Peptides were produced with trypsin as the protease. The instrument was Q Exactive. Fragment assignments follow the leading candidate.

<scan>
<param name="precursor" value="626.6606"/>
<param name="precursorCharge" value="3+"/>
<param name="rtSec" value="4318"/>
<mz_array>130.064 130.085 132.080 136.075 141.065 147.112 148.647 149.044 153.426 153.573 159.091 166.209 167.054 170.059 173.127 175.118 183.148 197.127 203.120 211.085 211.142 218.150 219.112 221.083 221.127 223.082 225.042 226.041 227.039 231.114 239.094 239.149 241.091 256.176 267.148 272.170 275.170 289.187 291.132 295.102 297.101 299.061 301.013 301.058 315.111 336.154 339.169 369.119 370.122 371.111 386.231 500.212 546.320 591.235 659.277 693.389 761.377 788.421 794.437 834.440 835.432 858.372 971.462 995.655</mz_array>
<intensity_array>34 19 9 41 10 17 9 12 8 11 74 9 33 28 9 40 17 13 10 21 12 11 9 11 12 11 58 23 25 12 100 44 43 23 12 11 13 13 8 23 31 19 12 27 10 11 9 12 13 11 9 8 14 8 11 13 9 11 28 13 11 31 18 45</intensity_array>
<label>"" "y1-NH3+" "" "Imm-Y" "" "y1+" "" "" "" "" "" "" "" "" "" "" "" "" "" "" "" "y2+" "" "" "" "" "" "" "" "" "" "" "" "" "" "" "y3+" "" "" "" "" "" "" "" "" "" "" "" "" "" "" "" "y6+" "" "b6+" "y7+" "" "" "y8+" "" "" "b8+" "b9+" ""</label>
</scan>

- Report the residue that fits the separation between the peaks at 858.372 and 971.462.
  The gap amounts to 113.090; the matching residue is leucine or isoleucine (L/I) at residue mass 113.084.

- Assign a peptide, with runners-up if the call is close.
  YGSDHVAQIITFGTLGAK [99%]

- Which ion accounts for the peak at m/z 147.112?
  The annotation at m/z 147.112 is y1+, which stands for the last residue (K), charge 1+.

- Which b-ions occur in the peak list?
  b6, b8 and b9.

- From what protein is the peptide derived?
  DNA polymerase III subunit alpha (dnaE, A0A0K2GC83), residues 426 to 443.

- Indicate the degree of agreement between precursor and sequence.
  Taking 626.6634 as the calculated m/z, the error equals -4.4 ppm.